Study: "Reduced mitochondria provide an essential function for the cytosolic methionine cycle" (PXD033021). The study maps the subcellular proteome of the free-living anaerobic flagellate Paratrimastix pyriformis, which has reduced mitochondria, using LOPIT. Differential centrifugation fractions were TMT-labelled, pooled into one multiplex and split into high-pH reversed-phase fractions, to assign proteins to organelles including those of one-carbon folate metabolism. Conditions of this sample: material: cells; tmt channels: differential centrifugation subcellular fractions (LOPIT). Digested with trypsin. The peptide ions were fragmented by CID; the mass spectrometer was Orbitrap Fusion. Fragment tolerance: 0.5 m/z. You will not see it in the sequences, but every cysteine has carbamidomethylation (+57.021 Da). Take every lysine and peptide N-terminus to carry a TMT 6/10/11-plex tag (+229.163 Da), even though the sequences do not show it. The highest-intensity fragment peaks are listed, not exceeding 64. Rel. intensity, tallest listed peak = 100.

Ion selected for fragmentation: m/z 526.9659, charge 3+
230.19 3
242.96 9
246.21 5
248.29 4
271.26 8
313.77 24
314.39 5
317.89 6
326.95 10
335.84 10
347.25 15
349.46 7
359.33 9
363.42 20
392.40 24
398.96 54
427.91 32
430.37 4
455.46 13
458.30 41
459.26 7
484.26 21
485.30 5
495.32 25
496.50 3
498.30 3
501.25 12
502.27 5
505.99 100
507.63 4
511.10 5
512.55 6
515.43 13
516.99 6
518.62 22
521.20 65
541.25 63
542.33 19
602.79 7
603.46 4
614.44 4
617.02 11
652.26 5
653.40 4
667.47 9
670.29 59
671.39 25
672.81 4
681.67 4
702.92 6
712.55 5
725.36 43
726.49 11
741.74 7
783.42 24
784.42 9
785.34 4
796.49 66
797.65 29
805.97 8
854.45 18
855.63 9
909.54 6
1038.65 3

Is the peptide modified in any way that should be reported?
None.

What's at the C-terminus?
R = arginine.

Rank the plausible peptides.
EVAPVALEGHTAR
Match confidence: 0.99

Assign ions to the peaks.
* 246.21 = y2
* 271.26 = y5 2+
* 313.77 = b4 2+
* 335.84 = y6 2+
* 347.25 = y3
* 359.33 = b1
* 363.42 = b5 2+
* 392.40 = y7 2+
* 398.96 = b6 2+
* 427.91 = y8 2+
* 430.37 = a2
* 455.46 = b7 2+
* 458.30 = b2
* 459.26 = b2 13C
* 484.26 = y4
* 485.30 = y4 13C
* 501.25 = a3
* 521.20 = precursor-H2O 3+
* 541.25 = y5
* 542.33 = y5 13C
* 617.02 = b10 2+
* 667.47 = b11 2+
* 670.29 = y6
* 671.39 = y6 13C
* 702.92 = b12 2+
* 725.36 = b5
* 726.49 = b5 13C
* 783.42 = y7
* 784.42 = y7 13C
* 796.49 = b6
* 797.65 = b6 13C
* 854.45 = y8
* 855.63 = y8 13C
* 909.54 = b7
* 1038.65 = b8